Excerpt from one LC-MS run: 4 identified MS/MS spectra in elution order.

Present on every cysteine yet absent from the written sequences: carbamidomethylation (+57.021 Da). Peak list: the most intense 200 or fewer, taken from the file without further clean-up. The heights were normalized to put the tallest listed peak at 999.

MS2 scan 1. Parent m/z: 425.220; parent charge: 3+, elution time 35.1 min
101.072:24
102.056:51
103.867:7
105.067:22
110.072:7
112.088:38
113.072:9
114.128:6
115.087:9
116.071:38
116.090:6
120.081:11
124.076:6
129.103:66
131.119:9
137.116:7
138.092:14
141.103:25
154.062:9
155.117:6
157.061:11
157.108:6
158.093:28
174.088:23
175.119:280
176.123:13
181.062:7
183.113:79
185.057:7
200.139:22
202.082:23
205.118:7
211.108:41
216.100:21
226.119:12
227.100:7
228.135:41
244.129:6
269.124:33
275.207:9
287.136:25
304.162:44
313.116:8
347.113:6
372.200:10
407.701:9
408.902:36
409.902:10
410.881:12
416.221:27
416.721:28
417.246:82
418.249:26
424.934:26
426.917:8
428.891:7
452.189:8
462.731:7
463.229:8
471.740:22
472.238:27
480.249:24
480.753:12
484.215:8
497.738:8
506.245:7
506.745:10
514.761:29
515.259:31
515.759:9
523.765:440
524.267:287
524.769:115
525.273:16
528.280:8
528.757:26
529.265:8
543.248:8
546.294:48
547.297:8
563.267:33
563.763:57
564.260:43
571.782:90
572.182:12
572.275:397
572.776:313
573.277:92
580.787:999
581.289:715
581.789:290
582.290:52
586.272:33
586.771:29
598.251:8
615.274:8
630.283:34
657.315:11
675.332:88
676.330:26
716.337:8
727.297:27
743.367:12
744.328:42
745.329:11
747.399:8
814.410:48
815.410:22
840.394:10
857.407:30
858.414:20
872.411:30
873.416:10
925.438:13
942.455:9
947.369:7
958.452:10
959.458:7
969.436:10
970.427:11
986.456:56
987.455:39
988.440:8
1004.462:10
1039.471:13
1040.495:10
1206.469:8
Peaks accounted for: y1 = 175.119, y2 = 304.162, y3 = 417.246, y4 = 546.294, y5 = 675.332, y6²⁺ = 416.221, y7²⁺ = 480.249, y8²⁺ = 523.765, y9²⁺ = 580.787, b2 = 228.135, b7 = 857.407, y1-H2O = 157.108, y1-NH3 = 158.093, y2-NH3 = 287.136, y4-H2O = 528.280, y5-H2O = 657.315, y6-NH3 = 814.410, y7-NH3²⁺ = 471.740, y8-H2O²⁺ = 514.761, y9-H2O²⁺ = 571.782, y9-NH3²⁺ = 572.275, b2-NH3 = 211.108, b7-NH3 = 840.394, a2 = 200.139, internal-NS-CO = 174.088, internal-NS = 202.082, internal-SQ = 216.100, internal-SQR = 372.200, Q immonium = 101.072, E immonium = 102.056, R-NH3 immonium = 112.088, y1+i = 176.123, y6²⁺+i = 416.721, y3+i = 418.249, y7²⁺+i = 480.753, y8-H2O²⁺+i = 515.259, y8-H2O²⁺+2i = 515.759, y8²⁺+i = 524.267, y8²⁺+2i = 524.769, y8²⁺+3i = 525.273, y4+i = 547.297, y9-NH3²⁺+i = 572.776, y9-NH3²⁺+2i = 573.277, y9²⁺+i = 581.289, y9²⁺+2i = 581.789, y9²⁺+3i = 582.290, y5+i = 676.330, y6-NH3+i = 815.410, b7+i = 858.414
Peptide: INSQREEIER
ID confidence: 0.90
Also possible: none found
Protein match: Serine/threonine-protein kinase tousled-like 2 (TLK2, Q86UE8); Organism: Homo sapiens

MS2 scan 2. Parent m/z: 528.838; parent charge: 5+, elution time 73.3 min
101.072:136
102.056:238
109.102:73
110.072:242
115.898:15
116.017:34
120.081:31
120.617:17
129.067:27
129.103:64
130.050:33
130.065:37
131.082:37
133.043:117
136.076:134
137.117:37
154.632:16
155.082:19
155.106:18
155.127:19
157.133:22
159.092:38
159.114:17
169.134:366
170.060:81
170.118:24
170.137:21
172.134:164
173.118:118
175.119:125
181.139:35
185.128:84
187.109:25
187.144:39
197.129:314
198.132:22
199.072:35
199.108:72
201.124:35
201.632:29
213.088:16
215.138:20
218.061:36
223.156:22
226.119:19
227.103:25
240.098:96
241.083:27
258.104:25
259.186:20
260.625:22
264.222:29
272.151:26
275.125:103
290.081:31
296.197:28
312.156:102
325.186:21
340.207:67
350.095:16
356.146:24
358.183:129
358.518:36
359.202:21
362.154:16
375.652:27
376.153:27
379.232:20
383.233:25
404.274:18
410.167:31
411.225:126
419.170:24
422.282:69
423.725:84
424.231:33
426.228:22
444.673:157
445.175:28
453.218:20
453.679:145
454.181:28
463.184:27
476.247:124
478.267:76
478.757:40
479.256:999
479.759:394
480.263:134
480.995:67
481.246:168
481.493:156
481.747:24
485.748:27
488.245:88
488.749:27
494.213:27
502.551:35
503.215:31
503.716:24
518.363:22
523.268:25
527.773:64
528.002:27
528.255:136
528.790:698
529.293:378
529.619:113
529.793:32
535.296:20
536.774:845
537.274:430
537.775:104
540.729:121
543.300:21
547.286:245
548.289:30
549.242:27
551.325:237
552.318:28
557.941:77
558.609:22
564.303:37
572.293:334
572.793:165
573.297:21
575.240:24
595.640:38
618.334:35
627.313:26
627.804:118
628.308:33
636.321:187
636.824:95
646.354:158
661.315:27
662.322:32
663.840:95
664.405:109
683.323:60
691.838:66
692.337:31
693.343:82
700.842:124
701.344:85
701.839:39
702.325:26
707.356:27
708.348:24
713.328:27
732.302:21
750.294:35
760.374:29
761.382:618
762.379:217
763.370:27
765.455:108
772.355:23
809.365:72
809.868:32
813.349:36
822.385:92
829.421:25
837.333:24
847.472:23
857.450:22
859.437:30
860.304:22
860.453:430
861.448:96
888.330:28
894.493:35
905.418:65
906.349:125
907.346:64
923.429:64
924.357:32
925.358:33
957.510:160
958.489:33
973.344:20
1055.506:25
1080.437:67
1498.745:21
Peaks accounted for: y1 = 175.119, y3²⁺ = 201.632, y5 = 618.334, y6²⁺ = 359.202, y7²⁺ = 423.725, y8²⁺ = 488.245, y9²⁺ = 536.774, y9³⁺ = 358.183, y10²⁺ = 572.293, y11²⁺ = 636.321, y12²⁺ = 700.842, y14²⁺ = 809.365, b2 = 275.125, b3 = 362.154, b6 = 750.294, b6²⁺ = 375.652, b7 = 837.333, b7²⁺ = 419.170, b8 = 924.357, b10 = 1080.437, b10²⁺ = 540.729, y7-NH3 = 829.421, y9-NH3 = 1055.506, y11-H2O²⁺ = 627.313, y11-NH3²⁺ = 627.804, y12-H2O²⁺ = 691.838, b7-H2O²⁺ = 410.167, b8-H2O = 906.349, b8-H2O²⁺ = 453.679, b9-H2O²⁺ = 503.215, internal-PEE = 356.146, Q immonium = 101.072, E immonium = 102.056, H immonium = 110.072, C(cam) immonium = 133.043, W immonium = 159.092, y9³⁺+i = 358.518, y7²⁺+i = 424.231, b8-H2O²⁺+i = 454.181, y8²⁺+i = 488.749, b9-H2O²⁺+i = 503.716, y9²⁺+i = 537.274, y9²⁺+2i = 537.775, y10²⁺+i = 572.793, y10²⁺+2i = 573.297, y11-NH3²⁺+i = 628.308, y11²⁺+i = 636.824, y12-H2O²⁺+i = 692.337, y12²⁺+i = 701.344, y14²⁺+i = 809.868, b8-H2O+i = 907.346, b8+i = 925.358
Peptide: HHSWSDSSVGCEQAPEEVSEARR
ID confidence: 0.99
Also possible: none found
Protein match: Midasin (MDN1, Q9NU22); Organism: Homo sapiens

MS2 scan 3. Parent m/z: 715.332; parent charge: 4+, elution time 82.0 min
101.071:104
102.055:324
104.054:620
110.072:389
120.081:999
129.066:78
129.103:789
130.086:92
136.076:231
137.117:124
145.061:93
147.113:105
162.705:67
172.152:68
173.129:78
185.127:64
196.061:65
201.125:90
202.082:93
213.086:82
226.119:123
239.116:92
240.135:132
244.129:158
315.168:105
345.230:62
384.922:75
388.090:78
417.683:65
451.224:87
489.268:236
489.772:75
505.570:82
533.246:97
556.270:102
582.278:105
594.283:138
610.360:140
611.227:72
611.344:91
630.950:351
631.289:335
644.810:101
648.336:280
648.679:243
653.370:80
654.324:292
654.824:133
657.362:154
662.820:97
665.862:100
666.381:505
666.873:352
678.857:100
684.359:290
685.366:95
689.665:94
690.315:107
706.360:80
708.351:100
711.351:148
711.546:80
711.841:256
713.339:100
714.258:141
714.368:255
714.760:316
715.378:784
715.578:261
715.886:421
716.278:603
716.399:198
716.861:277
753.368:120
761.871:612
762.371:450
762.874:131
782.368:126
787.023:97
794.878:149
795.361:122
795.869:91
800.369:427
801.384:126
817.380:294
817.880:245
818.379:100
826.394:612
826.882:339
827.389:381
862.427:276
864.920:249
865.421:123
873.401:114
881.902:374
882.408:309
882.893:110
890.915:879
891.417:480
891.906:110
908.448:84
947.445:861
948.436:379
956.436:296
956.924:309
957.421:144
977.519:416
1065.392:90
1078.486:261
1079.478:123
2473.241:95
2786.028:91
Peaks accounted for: y1 = 147.113, y7 = 684.359, y9 = 977.519, y9²⁺ = 489.268, y12²⁺ = 654.324, y13²⁺ = 711.351, y14²⁺ = 761.871, y15²⁺ = 826.394, y16²⁺ = 890.915, y16³⁺ = 594.283, y17²⁺ = 956.436, b2 = 145.061, b7 = 713.339, b8 = 800.369, b9 = 947.445, b10 = 1078.486, y1-H2O = 129.103, y1-NH3 = 130.086, y14-NH3²⁺ = 753.368, y15-H2O²⁺ = 817.380, y16-H2O²⁺ = 881.902, b3-H2O = 240.135, b8-H2O = 782.368, internal-GA = 129.066, internal-SL-CO = 173.129, internal-SL = 201.125, internal-NS = 202.082, internal-PD = 213.086, internal-DK = 244.129, Q immonium = 101.071, E immonium = 102.055, M immonium = 104.054, H immonium = 110.072, F immonium = 120.081, y9²⁺+i = 489.772, y12²⁺+i = 654.824, y7+i = 685.366, y14²⁺+i = 762.371, y14²⁺+2i = 762.874, y15-H2O²⁺+i = 817.880, y15-H2O²⁺+2i = 818.379, y16-H2O²⁺+i = 882.408, y16²⁺+i = 891.417
Peptide: GSLDKPDSFMEETNSQDHRPPSGAQK
ID confidence: 0.90
Also possible: none found
Protein match: Zinc finger CCCH domain-containing protein 7B (ZC3H7B, Q9UGR2); Organism: Homo sapiens

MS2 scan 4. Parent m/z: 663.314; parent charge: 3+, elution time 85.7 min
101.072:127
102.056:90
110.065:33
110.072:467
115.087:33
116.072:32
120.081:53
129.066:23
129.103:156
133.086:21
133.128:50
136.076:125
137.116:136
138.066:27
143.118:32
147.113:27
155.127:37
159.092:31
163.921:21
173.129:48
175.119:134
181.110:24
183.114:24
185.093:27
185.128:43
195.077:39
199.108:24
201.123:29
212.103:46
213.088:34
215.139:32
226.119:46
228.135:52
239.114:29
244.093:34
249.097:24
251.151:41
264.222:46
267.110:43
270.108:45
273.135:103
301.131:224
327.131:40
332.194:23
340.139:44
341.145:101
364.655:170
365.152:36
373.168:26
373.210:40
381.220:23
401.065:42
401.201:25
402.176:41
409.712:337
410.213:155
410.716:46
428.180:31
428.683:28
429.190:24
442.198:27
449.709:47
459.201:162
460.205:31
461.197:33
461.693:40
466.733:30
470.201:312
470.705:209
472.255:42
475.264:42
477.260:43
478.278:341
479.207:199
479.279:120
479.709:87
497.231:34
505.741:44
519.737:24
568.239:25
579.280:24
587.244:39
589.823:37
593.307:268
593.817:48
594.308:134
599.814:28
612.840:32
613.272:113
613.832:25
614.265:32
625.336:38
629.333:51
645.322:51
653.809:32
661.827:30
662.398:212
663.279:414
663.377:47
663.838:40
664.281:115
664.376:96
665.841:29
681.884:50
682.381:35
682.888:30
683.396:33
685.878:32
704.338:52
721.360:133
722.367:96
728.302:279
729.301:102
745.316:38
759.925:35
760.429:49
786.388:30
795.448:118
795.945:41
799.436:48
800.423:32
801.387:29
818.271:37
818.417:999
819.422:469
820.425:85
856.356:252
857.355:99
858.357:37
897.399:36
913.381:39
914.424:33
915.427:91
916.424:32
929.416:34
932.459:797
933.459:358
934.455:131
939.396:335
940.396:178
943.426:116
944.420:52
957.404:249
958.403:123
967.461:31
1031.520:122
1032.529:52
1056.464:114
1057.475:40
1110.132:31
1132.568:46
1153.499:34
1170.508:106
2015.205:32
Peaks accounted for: y1 = 175.119, y4 = 478.278, y5 = 593.307, y6 = 721.360, y7 = 818.417, y7²⁺ = 409.712, y8 = 932.459, y8²⁺ = 466.733, y9 = 1031.520, y10 = 1132.568, b2 = 301.131, b3 = 402.176, b4 = 459.201, b6 = 613.272, b7 = 728.302, b7²⁺ = 364.655, b8 = 856.356, b9 = 957.404, b9²⁺ = 479.207, b10 = 1056.464, b11 = 1170.508, y6-NH3 = 704.338, y7-NH3 = 801.387, y7-NH3²⁺ = 401.201, y8-NH3 = 915.427, b9-H2O = 939.396, b9-H2O²⁺ = 470.201, b10-H2O²⁺ = 519.737, b11-NH3 = 1153.499, a2 = 273.135, a9 = 929.416, internal-TV-CO = 173.129, internal-TV-H2O = 183.114, internal-TV = 201.123, internal-NP = 212.103, internal-PQ = 226.119, internal-DQ = 244.093, internal-PGD = 270.108, internal-GPGD = 327.131, internal-PQN[+0.9840] = 341.145, Q immonium = 101.072, H immonium = 110.072, F immonium = 120.081, Y immonium = 136.076, b7²⁺+i = 365.152, y7²⁺+i = 410.213, y7²⁺+2i = 410.716, b4+i = 460.205, b9-H2O²⁺+i = 470.705, y4+i = 479.279, b9²⁺+i = 479.709, y5+i = 594.308, y6+i = 722.367, b7+i = 729.301, y7+i = 819.422, y7+2i = 820.425, b8+i = 857.355, b8+2i = 858.357, y8-NH3+i = 916.424, y8+i = 933.459, y8+2i = 934.455, b9-H2O+i = 940.396, b9+i = 958.403, y9+i = 1032.529, b10+i = 1057.475
Peptide: HYTGPGDQTVNPQN[+0.9840]GFVR
ID confidence: 0.99
Also possible: none found
Protein match: Probable ATP-dependent RNA helicase DDX20 (DDX20, Q9UHI6); Organism: Homo sapiens

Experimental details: Biological source: Homo sapiens. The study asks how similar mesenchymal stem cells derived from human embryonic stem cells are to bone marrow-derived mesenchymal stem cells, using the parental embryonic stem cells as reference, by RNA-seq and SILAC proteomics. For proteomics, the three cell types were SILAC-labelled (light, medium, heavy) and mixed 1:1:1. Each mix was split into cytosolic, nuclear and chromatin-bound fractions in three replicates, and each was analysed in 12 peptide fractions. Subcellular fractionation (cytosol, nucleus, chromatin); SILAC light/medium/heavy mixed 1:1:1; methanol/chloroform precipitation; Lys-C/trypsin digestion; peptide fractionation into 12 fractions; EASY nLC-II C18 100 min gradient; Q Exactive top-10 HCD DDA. Cleavage enzyme: trypsin. Fragmentation technique: HCD.